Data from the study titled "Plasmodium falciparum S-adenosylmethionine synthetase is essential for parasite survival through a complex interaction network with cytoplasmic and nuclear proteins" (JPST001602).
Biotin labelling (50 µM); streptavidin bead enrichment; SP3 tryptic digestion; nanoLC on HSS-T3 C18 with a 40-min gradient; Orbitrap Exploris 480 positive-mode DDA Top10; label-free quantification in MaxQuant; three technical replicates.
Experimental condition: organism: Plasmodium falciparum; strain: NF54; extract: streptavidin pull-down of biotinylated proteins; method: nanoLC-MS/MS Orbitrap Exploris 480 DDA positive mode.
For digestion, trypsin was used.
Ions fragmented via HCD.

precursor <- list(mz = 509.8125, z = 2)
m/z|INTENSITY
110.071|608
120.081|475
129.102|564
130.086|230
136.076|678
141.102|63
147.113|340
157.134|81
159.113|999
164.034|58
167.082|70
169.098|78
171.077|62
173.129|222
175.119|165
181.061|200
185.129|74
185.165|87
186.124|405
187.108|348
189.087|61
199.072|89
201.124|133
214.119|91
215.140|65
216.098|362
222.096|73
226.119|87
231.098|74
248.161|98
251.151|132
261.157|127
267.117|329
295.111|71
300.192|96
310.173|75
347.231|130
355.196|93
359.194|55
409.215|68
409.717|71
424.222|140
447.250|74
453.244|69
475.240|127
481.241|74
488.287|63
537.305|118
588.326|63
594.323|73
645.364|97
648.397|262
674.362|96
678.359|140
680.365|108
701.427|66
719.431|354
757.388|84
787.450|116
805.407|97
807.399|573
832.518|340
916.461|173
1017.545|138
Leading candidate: SVIATSIVTK (confident, 99%)
PTMs: none
Molecular formula: C45H83N11O15
Precursor mass error: +3.4 ppm
Share of listed intensity explained: 34%
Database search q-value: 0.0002
Fragment annotation:
129.10 y1-H2O
130.09 y1-NH3
147.11 y1
159.11 a2
169.10 b2-H2O
187.11 b2
248.16 y2
300.19 b3
347.23 y3
648.40 y6
701.43 y7-H2O
719.43 y7
832.52 y8
Further peaks fit a co-eluting peptide: SQMYTELHIYNK [z=3] - b2 216.10, y2 261.16, y3 424.22, y4 537.31, y5 674.36, y6 787.45, y8 1017.55